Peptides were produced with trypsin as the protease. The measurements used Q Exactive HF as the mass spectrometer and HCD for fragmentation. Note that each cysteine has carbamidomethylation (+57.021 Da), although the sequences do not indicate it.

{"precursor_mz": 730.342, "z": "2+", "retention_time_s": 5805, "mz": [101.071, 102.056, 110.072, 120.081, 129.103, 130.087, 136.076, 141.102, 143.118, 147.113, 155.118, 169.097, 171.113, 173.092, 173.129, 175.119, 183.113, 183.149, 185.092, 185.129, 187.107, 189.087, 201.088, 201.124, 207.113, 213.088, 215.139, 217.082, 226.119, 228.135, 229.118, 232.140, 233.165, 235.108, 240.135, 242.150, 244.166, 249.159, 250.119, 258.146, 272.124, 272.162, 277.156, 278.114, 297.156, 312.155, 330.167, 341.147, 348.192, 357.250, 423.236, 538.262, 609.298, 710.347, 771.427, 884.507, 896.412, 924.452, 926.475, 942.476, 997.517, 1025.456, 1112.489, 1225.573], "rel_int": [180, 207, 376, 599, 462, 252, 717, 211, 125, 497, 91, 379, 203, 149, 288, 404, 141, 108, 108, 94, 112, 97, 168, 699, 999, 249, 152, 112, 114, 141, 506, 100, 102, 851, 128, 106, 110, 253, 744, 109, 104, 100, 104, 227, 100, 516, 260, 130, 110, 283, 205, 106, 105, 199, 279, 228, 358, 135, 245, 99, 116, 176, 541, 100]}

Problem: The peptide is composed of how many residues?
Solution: It has 13 residues.

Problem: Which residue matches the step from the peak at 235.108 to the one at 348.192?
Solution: Difference 113.084, in line with leucine or isoleucine (L/I) (residue mass 113.084).

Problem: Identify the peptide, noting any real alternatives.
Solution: SFISEGETADRTF 0.99

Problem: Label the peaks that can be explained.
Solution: 207.113 is a(2); 235.108 is b(2); 120.081 is F immonium; 1112.489 is y(10); 312.155 is int. ISE-H2O; 896.412 is y(8); 330.167 is int. ISE; 102.056 is E immonium; 423.236 is y(3); 710.347 is y(6); 1025.456 is y(9); 348.192 is b(3); 538.262 is y(4); 609.298 is y(5); 1225.573 is y(11)

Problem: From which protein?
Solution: Transthyretin-like family protein (ttr-18, Q17473, Caenorhabditis elegans), residues 107 to 119.